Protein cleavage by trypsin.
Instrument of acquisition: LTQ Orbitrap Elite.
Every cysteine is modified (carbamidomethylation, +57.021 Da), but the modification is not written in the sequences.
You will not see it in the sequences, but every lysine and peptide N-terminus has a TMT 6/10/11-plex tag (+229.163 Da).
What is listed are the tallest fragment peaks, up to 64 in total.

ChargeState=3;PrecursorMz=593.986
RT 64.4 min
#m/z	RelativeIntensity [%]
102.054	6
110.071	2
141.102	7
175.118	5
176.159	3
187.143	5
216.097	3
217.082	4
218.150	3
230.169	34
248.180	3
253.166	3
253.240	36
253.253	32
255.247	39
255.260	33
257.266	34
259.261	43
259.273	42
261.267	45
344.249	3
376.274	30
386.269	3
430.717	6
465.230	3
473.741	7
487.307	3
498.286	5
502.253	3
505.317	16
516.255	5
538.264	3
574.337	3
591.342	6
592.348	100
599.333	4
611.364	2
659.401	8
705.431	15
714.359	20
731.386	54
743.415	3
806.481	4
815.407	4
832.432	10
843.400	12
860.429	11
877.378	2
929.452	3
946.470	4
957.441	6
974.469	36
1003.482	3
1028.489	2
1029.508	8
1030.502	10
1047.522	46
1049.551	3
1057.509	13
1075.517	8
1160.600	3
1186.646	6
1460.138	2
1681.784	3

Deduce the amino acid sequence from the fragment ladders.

The precursor ion (m/z 593.986, charge 3+) has a neutral mass of 1778.936 Da.

y ladder, starting at 19.018 for water plus a proton, read from the C-terminus:
y1 376.274: +357.256 = K(+229.16)
y2 505.317: +129.043 = E
y3 592.348: +87.031 = S
y4 705.431: +113.083 = L/I
y5 806.481: +101.050 = T
The whole peptide (MH+) lies 973.46 above the last y ion, matching a gap, not read here

b fragments, read from the N-terminus, starting with one proton (1.007):
b1 386.269: +385.262 = R with the terminal +229.16
b? 731.386: +345.117 = a gap, not read here
b? 860.429: +129.043 = E
b? 974.469: +114.040 = N
b? 1075.517: +101.048 = T

From these steps alone: R<gap 345.117>ENTLSEK. Read L as L or I.

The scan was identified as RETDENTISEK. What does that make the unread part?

Gap 345.117 -> ETD (345.117)
The peptide's calculated mass is 1778.942 Da.

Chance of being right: 0.99
Marked peaks:
102.054 imm. E
216.097 internal NT
217.082 internal TD
230.169 tag ion
376.274 y1
386.269 b1
430.717 b5 2+
487.307 y2-H2O
498.286 b2-NH3
505.317 y2
538.264 b7 2+
574.337 y3-H2O
592.348 y3
599.333 b3-NH3
705.431 y4
714.359 b4-NH3
731.386 b4
806.481 y5
832.432 a5
843.400 b5-NH3
860.429 b5
946.470 a6
957.441 b6-NH3
974.469 b6
1047.522 a7
1057.509 b7-H2O
1075.517 b7